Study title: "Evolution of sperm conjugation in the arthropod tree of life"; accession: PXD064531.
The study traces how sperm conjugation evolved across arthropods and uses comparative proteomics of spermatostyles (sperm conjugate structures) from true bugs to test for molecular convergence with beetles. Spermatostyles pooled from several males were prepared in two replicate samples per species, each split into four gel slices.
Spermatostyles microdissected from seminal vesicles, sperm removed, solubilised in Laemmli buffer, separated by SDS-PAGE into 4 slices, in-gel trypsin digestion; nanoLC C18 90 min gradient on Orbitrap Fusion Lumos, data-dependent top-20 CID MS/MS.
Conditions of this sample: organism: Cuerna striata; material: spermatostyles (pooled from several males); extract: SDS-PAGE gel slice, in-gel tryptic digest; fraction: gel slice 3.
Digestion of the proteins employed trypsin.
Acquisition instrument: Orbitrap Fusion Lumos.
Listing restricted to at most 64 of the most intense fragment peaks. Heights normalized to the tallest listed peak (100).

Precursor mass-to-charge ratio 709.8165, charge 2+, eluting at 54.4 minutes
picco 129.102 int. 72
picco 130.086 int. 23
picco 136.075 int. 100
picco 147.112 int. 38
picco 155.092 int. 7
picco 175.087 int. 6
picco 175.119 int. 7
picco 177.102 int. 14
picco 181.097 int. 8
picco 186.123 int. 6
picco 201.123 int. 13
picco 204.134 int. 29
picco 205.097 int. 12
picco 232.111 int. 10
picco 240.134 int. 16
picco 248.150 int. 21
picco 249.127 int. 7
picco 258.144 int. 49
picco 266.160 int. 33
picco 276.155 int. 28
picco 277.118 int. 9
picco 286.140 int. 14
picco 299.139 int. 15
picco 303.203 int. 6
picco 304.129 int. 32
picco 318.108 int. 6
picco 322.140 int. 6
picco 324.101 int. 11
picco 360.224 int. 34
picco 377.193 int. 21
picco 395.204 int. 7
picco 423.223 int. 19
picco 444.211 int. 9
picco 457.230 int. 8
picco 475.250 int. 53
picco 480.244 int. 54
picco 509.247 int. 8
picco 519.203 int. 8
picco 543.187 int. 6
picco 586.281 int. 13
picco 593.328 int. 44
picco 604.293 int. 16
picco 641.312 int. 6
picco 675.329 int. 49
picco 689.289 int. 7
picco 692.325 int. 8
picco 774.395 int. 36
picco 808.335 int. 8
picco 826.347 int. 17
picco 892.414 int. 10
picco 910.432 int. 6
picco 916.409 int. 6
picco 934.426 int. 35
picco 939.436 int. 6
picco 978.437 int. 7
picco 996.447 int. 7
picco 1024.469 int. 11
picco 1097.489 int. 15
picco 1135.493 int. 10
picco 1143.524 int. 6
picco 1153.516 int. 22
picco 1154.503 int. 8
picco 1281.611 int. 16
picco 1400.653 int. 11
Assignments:
mz,ion
129.102,y1-H2O
130.086,y1-NH3
136.075,Y immonium
147.112,y1
186.123,y2-H2O
204.134,y2
303.203,y3
304.129,b3-H2O
322.140,b3
324.101,internal YC[+57.0215]
360.224,y4
475.250,y5
586.281,y6-H2O
604.293,y6
675.329,y7
774.395,y8
916.409,y9-H2O
934.426,y9
1097.489,y10
Best hit: GTYYC[+57.0215]VAEN[+0.9840]GVGK (prob. 99%)
Formula: C61H91N15O22S
Calculated monoisotopic mass: 1417.6184 Da
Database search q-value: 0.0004
Neutral mass: 1417.618 Da
Order taken from the database: G1-Y3